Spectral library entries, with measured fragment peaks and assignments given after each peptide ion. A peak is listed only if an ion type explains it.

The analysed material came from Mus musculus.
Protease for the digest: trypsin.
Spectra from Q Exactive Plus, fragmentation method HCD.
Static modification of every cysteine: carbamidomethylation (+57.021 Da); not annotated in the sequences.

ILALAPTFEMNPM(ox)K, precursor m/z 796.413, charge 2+
pic 120.081 / 11 <imm. F>; pic 129.102 / 10 <y1-H2O>; pic 147.113 / 7 <y1>; pic 199.180 / 44 <a2>; pic 227.175 / 59 <b2>
pic 256.165 / 25 <internal-ALA>; pic 298.212 / 100 <b3>; pic 327.202 / 8 <y3-CH4SO>; pic 369.250 / 48 <internal-LALA>; pic 383.302 / 10 <a4>
pic 391.200 / 25 <y3>; pic 411.296 / 8 <b4>; pic 441.245 / 6 <y4-CH4SO>; pic 475.218 / 7 <internal-PTFE>; pic 555.750 / 12 <y9²⁺>
pic 636.282 / 8 <y5>; pic 720.302 / 15 <internal-PTFEMN>; pic 912.391 / 7 <y7>; pic 1013.441 / 6 <y8>; pic 1046.495 / 63 <y9-CH4SO>
pic 1110.493 / 59 <y9>; pic 1117.532 / 20 <y10-CH4SO>; pic 1181.531 / 18 <y10>; pic 1301.652 / 9 <y12-CH4SO>; pic 1365.647 / 7 <y12>
Confidence in the match: very high, 99%

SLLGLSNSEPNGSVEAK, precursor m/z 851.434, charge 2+
pic 129.102 / 28 <y1-H2O>; pic 130.086 / 8 <y1-NH3>; pic 143.118 / 4 <internal-LG-CO>; pic 147.112 / 15 <y1>; pic 171.112 / 8 <internal-LG>
pic 173.128 / 42 <a2>; pic 201.123 / 47 <b2>; pic 218.150 / 15 <y2>; pic 240.134 / 7 <internal-GLS-H2O>; pic 258.144 / 13 <internal-GLS>
pic 284.195 / 4 <internal-LLG>; pic 296.194 / 6 <b3-H2O>; pic 314.205 / 8 <b3>; pic 329.181 / 7 <y3-H2O>; pic 343.233 / 4 <a4>
pic 347.192 / 9 <y3>; pic 353.218 / 19 <b4-H2O>; pic 371.228 / 29 <b4>; pic 456.318 / 8 <a5>; pic 484.310 / 4 <b5>
pic 584.263 / 9 <internal-PNGSVE>; pic 590.313 / 7 <y6>; pic 704.356 / 4 <y7>; pic 783.397 / 4 <y8-H2O>; pic 784.382 / 9 <y8-NH3>
pic 801.409 / 100 <y8>; pic 842.919 / 13 <precursor-NH3²⁺>; pic 912.438 / 8 <y9-H2O>; pic 930.453 / 13 <y9>; pic 1017.479 / 23 <y10>
pic 1114.505 / 8 <y11-NH3>; pic 1131.528 / 25 <y11>; pic 1201.538 / 9 <y12-NH3>; pic 1218.556 / 57 <y12>; pic 1331.629 / 14 <y13>
pic 1371.622 / 4 <y14-NH3>; pic 1388.659 / 20 <y14>
Confidence in the match: very high, 99%

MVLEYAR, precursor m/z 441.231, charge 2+
pic 72.081 / 19 <imm. V>; pic 84.045 / 8 <imm. E-H2O>; pic 86.097 / 56 <imm. L/I>; pic 102.055 / 5 <imm. E>; pic 104.053 / 40 <imm. M>
pic 112.087 / 3 <imm. R-NH3>; pic 136.075 / 9 <imm. Y>; pic 175.119 / 34 <y1>; pic 185.164 / 5 <internal-VL-CO>; pic 203.121 / 100 <a2>
pic 213.160 / 2 <internal-VL>; pic 215.138 / 8 <internal-LE-CO>; pic 229.129 / 5 <y2-NH3>; pic 231.116 / 22 <b2>; pic 235.106 / 2 <internal-YA>
pic 243.133 / 8 <internal-LE>; pic 246.156 / 4 <y2>; pic 392.192 / 6 <y3-NH3>; pic 406.198 / 2 <internal-LEY>; pic 409.219 / 22 <y3>
pic 520.248 / 3 <y4-H2O>; pic 538.261 / 27 <y4>; pic 634.316 / 2 <y5-NH3>; pic 651.344 / 78 <y5>; pic 750.412 / 14 <y6>
Confidence in the match: very high, 99%

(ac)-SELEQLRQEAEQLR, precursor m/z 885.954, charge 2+
pic 158.092 / 13 <y1-NH3>; pic 175.119 / 100 <y1>; pic 230.113 / 17 <internal-EQ-CO>; pic 241.081 / 41 <b2-H2O>; pic 242.149 / 13 <internal-QL>
pic 258.108 / 12 <internal-EQ>; pic 259.091 / 33 <b2>; pic 271.176 / 19 <y2-NH3>; pic 288.202 / 17 <y2>; pic 344.180 / 18 <a3>
pic 372.176 / 63 <b3>; pic 416.261 / 61 <y3>; pic 501.217 / 38 <b4>; pic 616.340 / 60 <y5>; pic 635.844 / 65 <y10²⁺>
pic 742.360 / 14 <b6>; pic 745.383 / 15 <y6>; pic 756.908 / 73 <y12²⁺>; pic 873.442 / 45 <y7>; pic 876.947 / 69 <precursor-H2O²⁺>
pic 877.444 / 93 <precursor-NH3²⁺>; pic 898.463 / 28 <b7>; pic 1012.517 / 39 <y8-NH3>; pic 1125.600 / 27 <y9-NH3>; pic 1155.568 / 46 <b9>
pic 1226.600 / 18 <b10>; pic 1355.646 / 59 <b11>; pic 1382.693 / 22 <y11-NH3>; pic 1483.697 / 29 <b12>; pic 1568.779 / 24 <a13>
pic 1596.778 / 30 <b13>
Confidence in the match: very high, 99%

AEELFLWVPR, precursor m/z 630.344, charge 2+
pic 102.055 / 28 <imm. E>; pic 120.081 / 75 <imm. F>; pic 158.092 / 12 <y1-NH3>; pic 159.092 / 13 <imm. W>; pic 173.092 / 58 <a2>
pic 175.119 / 33 <y1>; pic 197.128 / 7 <internal-VP>; pic 201.086 / 96 <b2>; pic 215.138 / 19 <internal-EL-CO>; pic 233.164 / 11 <internal-LF-CO>
pic 241.081 / 5 <internal-EE-H2O>; pic 243.133 / 15 <internal-EL>; pic 255.145 / 22 <y2-NH3>; pic 259.092 / 9 <internal-EE>; pic 261.159 / 13 <internal-LF>
pic 272.171 / 56 <y2>; pic 330.129 / 51 <b3>; pic 371.239 / 33 <y3>; pic 390.202 / 10 <internal-ELF>; pic 415.219 / 6 <a4>
pic 443.213 / 13 <b4>; pic 447.237 / 7 <internal-FLW>; pic 557.318 / 83 <y4>; pic 590.279 / 6 <b5>; pic 670.401 / 75 <y5>
pic 817.470 / 100 <y6>; pic 930.554 / 37 <y7>; pic 1059.596 / 30 <y8>
Confidence in the match: very high, 99%